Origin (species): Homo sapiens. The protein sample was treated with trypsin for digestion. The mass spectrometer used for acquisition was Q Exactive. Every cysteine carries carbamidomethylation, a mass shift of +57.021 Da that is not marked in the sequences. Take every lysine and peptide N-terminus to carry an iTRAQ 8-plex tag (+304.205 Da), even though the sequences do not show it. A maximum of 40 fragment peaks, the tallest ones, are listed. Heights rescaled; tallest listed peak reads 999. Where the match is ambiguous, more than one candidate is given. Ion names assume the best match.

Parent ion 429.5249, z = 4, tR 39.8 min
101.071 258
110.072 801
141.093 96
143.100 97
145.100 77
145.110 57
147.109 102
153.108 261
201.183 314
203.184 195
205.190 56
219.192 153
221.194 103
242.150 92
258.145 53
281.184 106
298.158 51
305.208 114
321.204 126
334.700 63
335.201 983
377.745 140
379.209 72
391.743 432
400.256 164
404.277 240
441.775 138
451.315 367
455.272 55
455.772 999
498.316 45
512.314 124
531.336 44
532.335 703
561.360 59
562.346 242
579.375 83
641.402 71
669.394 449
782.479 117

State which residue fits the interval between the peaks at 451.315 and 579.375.
The gap amounts to 128.060; the matching residue is glutamine (Q) at residue mass 128.059.

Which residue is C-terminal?
K, that is, lysine.

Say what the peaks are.
| m/z | ion |
|---|---|
| 451.315 | y1+ +K |
| 579.375 | y2+ +Q |
| 404.277 | b1+ +V |
| 532.335 | b2+ +Q |
| 669.394 | b3+ +H |
| 335.201 | b3++ |
| 782.479 | b4+ +I |
| 391.743 | b4++ |
| 455.772 | b5++ +Q |
| 512.314 | b6++ +L |
| 561.360 | y2-H2O+ |
| 562.346 | y2-NH3+ |
| 641.402 | a3+ |
| 242.150 | internal IQ |
| 379.209 | internal QHI |
| 101.071 | imm. Q |
| 110.072 | imm. H |
| 305.208 | cleaved tag |

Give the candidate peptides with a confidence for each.
VQHIQLLQK
Confidence in the match: 99%

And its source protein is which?
Fibrinogen alpha chain (FGA, P02671), residues 149 to 157.

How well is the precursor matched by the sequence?
The error is -0.6 ppm relative to the theoretical m/z of 429.5252.

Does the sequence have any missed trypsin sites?
No.

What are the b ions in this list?
b1, b2, b3, b4, b5 and b6.